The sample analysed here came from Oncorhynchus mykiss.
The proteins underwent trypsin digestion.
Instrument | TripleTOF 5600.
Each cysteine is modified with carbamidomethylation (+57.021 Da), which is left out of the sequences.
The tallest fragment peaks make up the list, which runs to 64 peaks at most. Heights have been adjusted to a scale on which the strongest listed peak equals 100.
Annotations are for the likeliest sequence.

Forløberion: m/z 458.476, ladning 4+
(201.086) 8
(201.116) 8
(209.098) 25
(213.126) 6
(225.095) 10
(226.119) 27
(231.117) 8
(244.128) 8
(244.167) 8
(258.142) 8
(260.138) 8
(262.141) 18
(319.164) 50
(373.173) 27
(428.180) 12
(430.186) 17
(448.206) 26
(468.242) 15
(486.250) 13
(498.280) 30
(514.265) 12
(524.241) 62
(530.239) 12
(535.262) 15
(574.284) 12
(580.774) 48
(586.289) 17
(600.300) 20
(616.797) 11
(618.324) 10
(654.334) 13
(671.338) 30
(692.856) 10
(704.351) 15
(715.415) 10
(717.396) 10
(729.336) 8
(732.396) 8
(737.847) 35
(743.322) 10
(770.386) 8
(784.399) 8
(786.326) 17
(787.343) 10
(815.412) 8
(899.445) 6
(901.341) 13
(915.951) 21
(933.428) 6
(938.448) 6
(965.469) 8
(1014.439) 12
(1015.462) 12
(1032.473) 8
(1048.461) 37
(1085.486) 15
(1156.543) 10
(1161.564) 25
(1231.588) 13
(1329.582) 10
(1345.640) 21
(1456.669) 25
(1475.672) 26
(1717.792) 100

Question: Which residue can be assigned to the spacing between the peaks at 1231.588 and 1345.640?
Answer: The step is 114.052; asparagine (N) has residue mass 114.043 and matches it.

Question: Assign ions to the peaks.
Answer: 262.141 is y2, 319.164 is y3, 448.206 is y4, 524.241 is y10++, 580.774 is y11++, 1231.588 is y12, 1345.640 is y13, 737.847 is y14++, 1717.792 is y16, 486.250 is b4, 600.300 is b5, 671.338 is b6, 899.445 is b8, 244.128 is y2-H2O, 430.186 is y4-H2O, 1456.669 is y14-H2O, 729.336 is y14-NH3++, 468.242 is b4-H2O, 915.951 is parent++, 201.086 is int(AE), 373.173 is int(DKE)

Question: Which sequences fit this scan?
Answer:
  LDKENALDRAEGAEGDK (confidence 99%)

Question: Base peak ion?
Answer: Identity of m/z 1717.792: y16 - the last 16 residues (DKENALDRAEGAEGDK), charge 1+.

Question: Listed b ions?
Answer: b4, b5, b6 and b8.

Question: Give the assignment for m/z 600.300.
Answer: m/z 600.300 is b5: the first 5 residues (LDKEN), charge 1+.

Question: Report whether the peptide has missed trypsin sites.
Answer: Count: 2. Location: after K3 and R9.